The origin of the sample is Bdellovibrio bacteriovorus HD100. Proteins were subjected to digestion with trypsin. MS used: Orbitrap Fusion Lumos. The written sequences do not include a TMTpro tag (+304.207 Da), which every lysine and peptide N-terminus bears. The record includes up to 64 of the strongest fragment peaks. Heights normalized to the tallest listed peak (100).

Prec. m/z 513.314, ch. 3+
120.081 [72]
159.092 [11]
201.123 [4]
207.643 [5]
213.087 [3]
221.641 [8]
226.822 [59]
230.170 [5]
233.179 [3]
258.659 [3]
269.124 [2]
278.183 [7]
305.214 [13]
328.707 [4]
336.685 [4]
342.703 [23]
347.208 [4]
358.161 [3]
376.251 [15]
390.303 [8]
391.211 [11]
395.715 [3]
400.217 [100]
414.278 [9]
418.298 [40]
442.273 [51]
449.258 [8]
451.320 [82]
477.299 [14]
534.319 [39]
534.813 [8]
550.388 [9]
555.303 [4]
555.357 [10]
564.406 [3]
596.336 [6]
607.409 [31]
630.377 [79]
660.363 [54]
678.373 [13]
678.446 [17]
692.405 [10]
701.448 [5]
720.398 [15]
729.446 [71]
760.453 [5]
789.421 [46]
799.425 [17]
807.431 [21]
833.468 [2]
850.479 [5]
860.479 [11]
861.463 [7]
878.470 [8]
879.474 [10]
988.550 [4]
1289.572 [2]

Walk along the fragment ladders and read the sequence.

With m/z 513.314 and charge 3+, the precursor has a neutral mass of 1536.920 Da.

Start at 19.018 (water plus a proton) and follow the y series from the C-terminus:
y1 451.320: +432.302 = K(+304.21)
y2 550.388: +99.068 = V
y3 607.409: +57.021 = G
y4 678.446: +71.037 = A
How far from the last y ion to MH+? 859.48 = a gap that this step does not resolve

Start at 1.007 (a proton) and follow the b series from the N-terminus:
b1 418.298: +417.291 = L/I with the terminal +304.21
b3 630.377: +212.079 = possibly D + P (order not shown)
b4 729.446: +99.069 = V
b5 860.479: +131.033 = M
b? 988.550: +128.071 = possibly Q, or A + G (order not shown)
Whole peptide (MH+, less water) minus the last b ion: 531.37 = possibly K(+304.21) + V (order not shown)

Partial sequence: L{212.079}VMAGVK. Read L as L or I.

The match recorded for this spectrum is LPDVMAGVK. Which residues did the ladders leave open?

212.079: PD, 212.080 by calculation
Calculated mass 1536.919 Da; observed 1536.920 Da.

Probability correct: 0.99
Explained peaks:
  305.214 cleaved tag
  390.303 a1
  418.298 b1
  451.320 y1
  550.388 y2
  607.409 y3
  630.377 b3
  678.446 y4
  701.448 a4
  729.446 b4
  860.479 b5
  988.550 b7